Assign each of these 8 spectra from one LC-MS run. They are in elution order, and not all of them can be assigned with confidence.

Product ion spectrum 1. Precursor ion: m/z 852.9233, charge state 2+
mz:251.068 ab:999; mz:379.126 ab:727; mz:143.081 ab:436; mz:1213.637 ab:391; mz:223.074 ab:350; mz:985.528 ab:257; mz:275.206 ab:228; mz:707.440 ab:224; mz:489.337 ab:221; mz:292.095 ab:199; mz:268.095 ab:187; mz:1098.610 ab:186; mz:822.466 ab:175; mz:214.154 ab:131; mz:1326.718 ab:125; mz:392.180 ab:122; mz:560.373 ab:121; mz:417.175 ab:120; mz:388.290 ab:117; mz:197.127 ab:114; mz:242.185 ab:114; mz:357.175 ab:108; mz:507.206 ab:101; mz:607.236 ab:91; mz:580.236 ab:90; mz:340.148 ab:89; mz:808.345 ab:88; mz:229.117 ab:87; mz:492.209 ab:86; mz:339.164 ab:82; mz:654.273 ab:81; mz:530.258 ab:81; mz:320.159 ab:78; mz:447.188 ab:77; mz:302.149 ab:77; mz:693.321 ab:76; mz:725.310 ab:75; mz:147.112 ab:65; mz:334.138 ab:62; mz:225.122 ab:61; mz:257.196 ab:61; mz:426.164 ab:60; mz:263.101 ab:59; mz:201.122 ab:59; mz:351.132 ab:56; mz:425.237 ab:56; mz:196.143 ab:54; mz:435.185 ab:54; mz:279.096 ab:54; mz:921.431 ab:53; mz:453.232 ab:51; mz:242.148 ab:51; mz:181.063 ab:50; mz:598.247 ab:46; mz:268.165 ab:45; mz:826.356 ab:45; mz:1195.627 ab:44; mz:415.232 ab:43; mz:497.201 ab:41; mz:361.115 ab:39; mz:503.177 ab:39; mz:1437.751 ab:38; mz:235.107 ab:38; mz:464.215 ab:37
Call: SM[+31.9898]QIDLYDFATLKK
Confidence: strong, 90%
Molecular formula: C76H121N17O25S
Explained intensity: 74%
From protein: Peptidase family S9B, dipeptidylpeptidase IV domain protein (Fjoh_1419, A5FK22)
Residues whose order the peaks leave open: S1-M2
Annotated peaks: 251.068 = b2, 379.126 = b3, 1213.637 = y10, 223.074 = a2, 985.528 = y8, 275.206 = y2, 707.440 = y6, 489.337 = y4, 292.095 = M[+31.9898]Q internal, 1098.610 = y9, 822.466 = y7, 214.154 = QI-CO internal, 1326.718 = y11, 392.180 = DLY internal, 560.373 = y5, 388.290 = y3, 242.185 = LK internal, 357.175 = QID internal, 507.206 = DLYD internal, 607.236 = b5, 229.117 = ID internal, 492.209 = b4, 320.159 = FAT internal, 302.149 = FAT-H2O internal, 147.112 = y1, 334.138 = DFA internal, 257.196 = y2-H2O, 426.164 = YDF internal, 263.101 = DF internal, 201.122 = ID-CO internal, 351.132 = a3, 435.185 = DFAT internal, 279.096 = YD internal, 242.148 = QI internal, 1195.627 = y10-H2O, 497.201 = YDFA internal, 361.115 = b3-H2O, 1437.751 = y12-NH3, 235.107 = DF-CO internal, 464.215 = a4

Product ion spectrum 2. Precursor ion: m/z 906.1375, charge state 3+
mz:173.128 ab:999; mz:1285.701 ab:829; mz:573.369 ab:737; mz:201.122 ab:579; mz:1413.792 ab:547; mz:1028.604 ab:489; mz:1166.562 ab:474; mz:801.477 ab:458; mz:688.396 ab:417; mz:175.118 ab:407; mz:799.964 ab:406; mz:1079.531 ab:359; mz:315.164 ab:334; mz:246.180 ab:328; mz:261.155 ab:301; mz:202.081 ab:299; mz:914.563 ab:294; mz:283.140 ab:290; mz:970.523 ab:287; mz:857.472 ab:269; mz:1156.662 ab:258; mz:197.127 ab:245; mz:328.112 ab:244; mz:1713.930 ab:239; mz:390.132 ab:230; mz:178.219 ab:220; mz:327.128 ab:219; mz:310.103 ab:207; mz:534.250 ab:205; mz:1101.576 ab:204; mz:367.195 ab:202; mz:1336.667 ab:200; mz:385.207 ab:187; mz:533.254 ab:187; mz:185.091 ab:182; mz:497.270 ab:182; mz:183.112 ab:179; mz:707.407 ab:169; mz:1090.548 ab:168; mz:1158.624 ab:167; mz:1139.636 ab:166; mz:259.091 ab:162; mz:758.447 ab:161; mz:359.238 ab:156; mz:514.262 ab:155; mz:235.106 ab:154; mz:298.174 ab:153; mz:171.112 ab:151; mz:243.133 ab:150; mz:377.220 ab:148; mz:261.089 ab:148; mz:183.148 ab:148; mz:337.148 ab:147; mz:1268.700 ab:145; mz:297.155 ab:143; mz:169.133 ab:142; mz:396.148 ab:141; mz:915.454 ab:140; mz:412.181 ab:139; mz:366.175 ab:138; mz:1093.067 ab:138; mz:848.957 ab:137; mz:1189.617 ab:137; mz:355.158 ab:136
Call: SLNSLMEEVN[+0.9840]GKKEQNLIDTLAIR
Confidence: strong, 90%
Molecular formula: C115H198N32O41S
Explained intensity: 57%
From protein: Ribonuclease R (rnr, A5FL71)
Residues whose order the peaks leave open: S1-L2, S4-L5, M6-V9, G11-K12, T20-L21, A22-I23
Annotated peaks: 173.128 = a2, 1285.701 = y11, 573.369 = y5, 201.122 = b2, 1413.792 = y12, 1028.604 = y9, 801.477 = y7, 688.396 = y6, 175.118 = y1, 799.964 = y14(2+), 315.164 = b3, 202.081 = NS internal, 914.563 = y8, 857.472 = y15(2+), 1156.662 = y10, 1713.930 = y15, 390.132 = MEE internal, 1101.576 = y19(2+), 497.270 = b5-H2O, 183.112 = b2-H2O, 707.407 = y12(2+), 1139.636 = y10-NH3, 259.091 = EE internal, 359.238 = y3, 261.089 = ME internal, 297.155 = b3-H2O, 1093.067 = y19-NH3(2+), 848.957 = y15-NH3(2+)

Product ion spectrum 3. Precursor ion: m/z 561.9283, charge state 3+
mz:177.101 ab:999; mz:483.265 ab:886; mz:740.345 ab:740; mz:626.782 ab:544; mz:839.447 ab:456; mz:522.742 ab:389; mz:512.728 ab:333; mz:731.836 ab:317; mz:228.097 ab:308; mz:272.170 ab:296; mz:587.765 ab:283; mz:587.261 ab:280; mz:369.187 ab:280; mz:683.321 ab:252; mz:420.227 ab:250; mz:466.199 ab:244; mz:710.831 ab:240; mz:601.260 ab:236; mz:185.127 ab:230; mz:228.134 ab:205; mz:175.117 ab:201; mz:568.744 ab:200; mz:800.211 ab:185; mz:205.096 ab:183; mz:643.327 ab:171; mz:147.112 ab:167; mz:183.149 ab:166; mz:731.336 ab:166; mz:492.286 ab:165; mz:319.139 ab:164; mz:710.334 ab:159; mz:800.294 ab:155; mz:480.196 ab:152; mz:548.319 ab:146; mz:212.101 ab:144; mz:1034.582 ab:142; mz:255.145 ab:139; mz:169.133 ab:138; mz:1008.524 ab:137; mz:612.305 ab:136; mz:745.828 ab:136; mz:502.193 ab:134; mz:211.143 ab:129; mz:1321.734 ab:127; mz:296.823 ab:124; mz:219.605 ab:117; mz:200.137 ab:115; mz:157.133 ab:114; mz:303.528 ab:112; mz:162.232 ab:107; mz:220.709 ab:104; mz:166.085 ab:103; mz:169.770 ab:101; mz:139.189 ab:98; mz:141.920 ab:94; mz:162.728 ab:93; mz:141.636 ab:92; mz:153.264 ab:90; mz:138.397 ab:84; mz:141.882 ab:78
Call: GFNIVEFGGIEPNPR and a calcium ion in place of two protons (+37.947 Da), position not fixed by the fragments
Confidence: strong, 90%
From protein: Iron-containing alcohol dehydrogenase (Fjoh_0760, A5FLW9)
Annotated peaks: 177.101 = a2, 483.265 = y4, 740.345 = y13(2+), 626.782 = y11(2+), 839.447 = y8, 731.836 = y13-NH3(2+), 272.170 = y2, 369.187 = y3-NH3, 683.321 = y12(2+), 420.227 = y8(2+), 228.134 = NI internal, 175.117 = y1, 568.744 = y10-NH3(2+), 205.096 = b2, 731.336 = y13-H2O(2+), 319.139 = b3, 212.101 = PN internal, 255.145 = y2-NH3, 612.305 = y5, 200.137 = NI-CO internal

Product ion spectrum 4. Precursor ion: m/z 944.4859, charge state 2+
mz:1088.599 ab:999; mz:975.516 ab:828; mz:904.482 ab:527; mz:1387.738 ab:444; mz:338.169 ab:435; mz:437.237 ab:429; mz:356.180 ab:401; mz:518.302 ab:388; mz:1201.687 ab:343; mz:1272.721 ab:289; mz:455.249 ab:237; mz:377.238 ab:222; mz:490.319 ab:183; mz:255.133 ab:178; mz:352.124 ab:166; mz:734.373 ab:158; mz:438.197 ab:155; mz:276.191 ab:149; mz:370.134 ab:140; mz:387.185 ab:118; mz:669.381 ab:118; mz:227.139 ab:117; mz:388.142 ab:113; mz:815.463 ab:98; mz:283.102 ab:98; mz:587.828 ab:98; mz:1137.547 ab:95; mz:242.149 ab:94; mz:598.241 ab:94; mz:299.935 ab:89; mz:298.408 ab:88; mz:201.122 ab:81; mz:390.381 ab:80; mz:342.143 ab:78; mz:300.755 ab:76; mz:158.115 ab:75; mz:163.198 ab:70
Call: EGNSIDAIIAGLTDAK[+57.0215]SR
Confidence: moderate, 70%
Annotated peaks: 1088.599 = y10, 975.516 = y9, 904.482 = y8, 1387.738 = y13, 518.302 = y4, 1201.687 = y11, 1272.721 = y12, 734.373 = y6, 370.134 = b4-H2O, 387.185 = SIDA internal, 388.142 = b4, 283.102 = b3-H2O, 242.149 = IAG internal, 598.241 = b6-H2O, 201.122 = SI internal

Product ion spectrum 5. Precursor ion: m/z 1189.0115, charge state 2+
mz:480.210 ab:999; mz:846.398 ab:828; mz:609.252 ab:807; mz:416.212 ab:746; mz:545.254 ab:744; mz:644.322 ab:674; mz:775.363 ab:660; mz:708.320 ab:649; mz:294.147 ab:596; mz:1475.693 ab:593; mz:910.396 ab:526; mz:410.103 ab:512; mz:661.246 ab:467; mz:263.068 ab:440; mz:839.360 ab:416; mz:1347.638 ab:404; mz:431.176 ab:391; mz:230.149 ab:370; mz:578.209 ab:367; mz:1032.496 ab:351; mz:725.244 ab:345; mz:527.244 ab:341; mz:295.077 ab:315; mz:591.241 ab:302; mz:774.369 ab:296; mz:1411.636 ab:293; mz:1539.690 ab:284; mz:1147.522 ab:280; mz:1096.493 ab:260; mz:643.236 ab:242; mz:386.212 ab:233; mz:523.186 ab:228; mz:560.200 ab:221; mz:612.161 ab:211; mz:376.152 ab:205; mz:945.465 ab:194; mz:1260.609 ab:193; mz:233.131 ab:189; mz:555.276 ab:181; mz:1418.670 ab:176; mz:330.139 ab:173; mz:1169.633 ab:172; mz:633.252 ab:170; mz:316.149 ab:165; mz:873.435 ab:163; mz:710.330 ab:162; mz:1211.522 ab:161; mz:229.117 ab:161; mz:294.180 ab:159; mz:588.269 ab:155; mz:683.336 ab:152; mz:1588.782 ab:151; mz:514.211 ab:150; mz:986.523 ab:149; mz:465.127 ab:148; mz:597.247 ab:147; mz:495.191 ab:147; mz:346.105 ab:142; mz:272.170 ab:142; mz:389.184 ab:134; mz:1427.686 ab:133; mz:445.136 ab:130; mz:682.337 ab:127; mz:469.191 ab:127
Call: SDIDMM[+31.9898]IGASLDSVAMVEGEM[+15.9949]K
Confidence: moderate, 70%
Other possibilities: SDIDM[+31.9898]MIGASLDSVAMVEGEM[+15.9949]K (very weak, 20%)
The peaks do not settle the modification site.
From protein: Polyribonucleotide nucleotidyltransferase (pnp, A5FJZ1)
Annotated peaks for the first candidate: 480.210 = y4, 846.398 = y8-CH4SO, 609.252 = y5, 416.212 = y4-CH4SO, 545.254 = y5-CH4SO, 644.322 = y6-CH4SO, 775.363 = y7-CH4SO, 708.320 = y6, 294.147 = y2, 1475.693 = y15-CH4SO, 910.396 = y8, 410.103 = DMM[+31.9898] internal, 839.360 = y7, 1347.638 = y13-CH4SO, 431.176 = b4, 230.149 = y2-CH4SO, 1032.496 = y10-CH4SO, 725.244 = b6, 591.241 = y5-H2O, 1411.636 = y13, 1539.690 = y15, 1147.522 = y11-CH4SO, 1096.493 = y10, 523.186 = IDMM[+31.9898] internal, 945.465 = y9-CH4SO, 1260.609 = y12-CH4SO, 1418.670 = y14-CH4SO, 316.149 = b3, 1211.522 = y11, 1588.782 = y16-CH4SO, 389.184 = SVAM internal

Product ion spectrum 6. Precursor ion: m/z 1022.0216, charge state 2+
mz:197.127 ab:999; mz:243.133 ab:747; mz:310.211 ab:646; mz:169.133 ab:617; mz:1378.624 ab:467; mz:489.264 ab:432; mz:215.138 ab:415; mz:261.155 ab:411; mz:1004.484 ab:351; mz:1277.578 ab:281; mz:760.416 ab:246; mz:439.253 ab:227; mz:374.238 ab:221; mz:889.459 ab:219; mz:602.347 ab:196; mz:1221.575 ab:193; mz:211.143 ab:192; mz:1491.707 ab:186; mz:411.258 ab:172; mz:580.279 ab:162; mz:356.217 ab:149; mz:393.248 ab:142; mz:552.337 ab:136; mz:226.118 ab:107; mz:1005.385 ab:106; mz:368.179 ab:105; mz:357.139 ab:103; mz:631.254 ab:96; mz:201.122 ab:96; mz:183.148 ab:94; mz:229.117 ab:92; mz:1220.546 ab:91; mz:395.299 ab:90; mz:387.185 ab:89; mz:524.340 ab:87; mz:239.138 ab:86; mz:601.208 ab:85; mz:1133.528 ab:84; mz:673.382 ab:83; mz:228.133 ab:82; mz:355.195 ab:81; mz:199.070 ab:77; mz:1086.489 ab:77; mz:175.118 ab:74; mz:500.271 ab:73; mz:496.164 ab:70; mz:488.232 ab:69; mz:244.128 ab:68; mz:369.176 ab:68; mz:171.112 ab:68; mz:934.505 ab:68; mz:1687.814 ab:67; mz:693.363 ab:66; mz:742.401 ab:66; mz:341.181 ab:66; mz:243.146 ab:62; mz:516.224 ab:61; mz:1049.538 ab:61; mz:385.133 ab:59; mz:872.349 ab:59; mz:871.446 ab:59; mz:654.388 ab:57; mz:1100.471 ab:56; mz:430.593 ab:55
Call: IELPVITGSEN[+0.9840]ESAIDINK
Confidence: very strong, 99%
Molecular formula: C88H147N21O34
Explained intensity: 75%
From protein: Citrate synthase (Fjoh_0367, A5FN11)
Residues whose order the peaks leave open: I1-E2, P4-V5, G8-S9, N18-K19
Annotated peaks: 197.127 = PV internal, 243.133 = b2, 310.211 = LPV internal, 169.133 = PV-CO internal, 1378.624 = y13, 489.264 = y4, 215.138 = a2, 261.155 = y2, 1004.484 = y9, 1277.578 = y12, 760.416 = y7, 439.253 = ELPV internal, 374.238 = y3, 889.459 = y8, 602.347 = y5, 211.143 = LP internal, 1491.707 = y14, 411.258 = PVIT internal, 356.217 = b3, 552.337 = b5, 201.122 = ID-CO internal, 183.148 = LP-CO internal, 229.117 = ID internal, 387.185 = SAID internal, 524.340 = a5, 1133.528 = y10, 673.382 = y6, 228.133 = IN internal, 244.128 = y2-NH3, 742.401 = y7-H2O, 243.146 = y2-H2O, 871.446 = y8-H2O

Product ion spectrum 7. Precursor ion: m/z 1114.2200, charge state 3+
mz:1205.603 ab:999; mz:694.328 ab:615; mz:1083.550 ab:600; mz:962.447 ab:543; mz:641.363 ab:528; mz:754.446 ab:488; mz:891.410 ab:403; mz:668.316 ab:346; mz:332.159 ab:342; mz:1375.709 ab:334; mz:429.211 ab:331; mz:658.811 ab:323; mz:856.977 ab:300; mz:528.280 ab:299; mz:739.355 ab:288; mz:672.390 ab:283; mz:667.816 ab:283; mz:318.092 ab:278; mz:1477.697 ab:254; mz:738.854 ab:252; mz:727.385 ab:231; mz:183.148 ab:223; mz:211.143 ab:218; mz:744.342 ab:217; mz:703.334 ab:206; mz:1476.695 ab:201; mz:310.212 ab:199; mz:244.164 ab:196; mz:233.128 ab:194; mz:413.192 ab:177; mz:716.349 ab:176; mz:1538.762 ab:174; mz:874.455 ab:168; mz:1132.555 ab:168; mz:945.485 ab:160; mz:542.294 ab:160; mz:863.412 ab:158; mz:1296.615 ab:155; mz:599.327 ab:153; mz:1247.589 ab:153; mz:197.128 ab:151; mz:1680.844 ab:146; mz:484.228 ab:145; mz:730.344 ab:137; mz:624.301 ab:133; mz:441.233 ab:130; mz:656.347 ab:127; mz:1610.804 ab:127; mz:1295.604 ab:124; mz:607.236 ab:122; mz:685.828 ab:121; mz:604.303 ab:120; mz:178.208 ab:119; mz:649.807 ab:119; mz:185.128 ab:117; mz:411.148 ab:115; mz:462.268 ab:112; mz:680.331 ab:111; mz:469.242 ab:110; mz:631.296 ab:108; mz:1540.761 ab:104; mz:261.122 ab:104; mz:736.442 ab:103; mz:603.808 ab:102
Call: VPIW[+31.9898]ILGSSM[+15.9949]DSAALAAAYGLPYAFAGHFAPK
Confidence: strong, 85%
Other possibilities: PVIW[+31.9898]ILGSSM[+15.9949]DSAALAAAYGLPYAFAGHFAPK (very weak, 5%)
Two adjacent residues could be the other way round.
Molecular formula: C157H230N36O43S
Explained intensity: 43%
From protein: Luciferase-like monooxygenase (Fjoh_1983, A5FIF4)
Residues whose order the peaks leave open: V1-P2, G7-M10, S12-A14, L15-A16, G20-L21, P22-Y23, F29-A30, P31-K32
Annotated peaks for the first candidate: 1205.603 = y11, 641.363 = b5, 754.446 = b6, 332.159 = PYA internal, 1375.709 = y13, 429.211 = PIW[+31.9898] internal, 528.280 = b4, 1477.697 = b14 isotope, 727.385 = y7, 1476.695 = b14, 310.212 = b3, 244.164 = y2, 413.192 = FAGH internal, 1538.762 = y14, 874.455 = y8, 1132.555 = b10, 945.485 = y9, 542.294 = PIW[+31.9898]I internal, 599.327 = y5, 1247.589 = b11, 197.128 = b2, 1680.844 = y16, 656.347 = y6, 462.268 = y4, 736.442 = b6-H2O

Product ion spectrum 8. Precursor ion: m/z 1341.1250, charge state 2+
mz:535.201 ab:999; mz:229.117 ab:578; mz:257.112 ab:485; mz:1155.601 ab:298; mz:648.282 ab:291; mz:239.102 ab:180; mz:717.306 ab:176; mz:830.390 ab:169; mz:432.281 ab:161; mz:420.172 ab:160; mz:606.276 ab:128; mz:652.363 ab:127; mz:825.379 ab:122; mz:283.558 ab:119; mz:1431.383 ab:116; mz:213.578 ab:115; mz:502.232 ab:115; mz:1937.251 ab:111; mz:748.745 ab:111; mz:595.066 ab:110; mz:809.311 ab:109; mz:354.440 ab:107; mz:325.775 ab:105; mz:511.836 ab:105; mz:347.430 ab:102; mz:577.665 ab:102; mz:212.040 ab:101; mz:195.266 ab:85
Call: [+42.0106]-DVYDLC[+57.0215]ILDVMM[+15.9949]PYKDGYTLAK
Confidence: very weak, 20%
Other possibilities: [+42.0106]-DVYDLC[+57.0215]ILDVM[+15.9949]MPYKDGYTLAK (very weak, 20%)
The peaks do not settle the modification site.
Annotated peaks for the first candidate: 535.201 = b4, 229.117 = a2, 257.112 = b2, 1155.601 = y10, 648.282 = b5, 239.102 = b2-H2O, 432.281 = y4, 420.172 = b3, 652.363 = y6, 502.232 = DLC[+57.0215]I internal

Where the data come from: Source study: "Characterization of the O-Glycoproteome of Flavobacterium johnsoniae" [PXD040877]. Taxonomy: Flavobacterium johnsoniae UW101. Experimental condition: strain: UW101; material: soluble fraction; extract: SDS-PAGE gel bands, trypsin digest. Proteins were digested with trypsin. Note that the instrument was Orbitrap Fusion Lumos.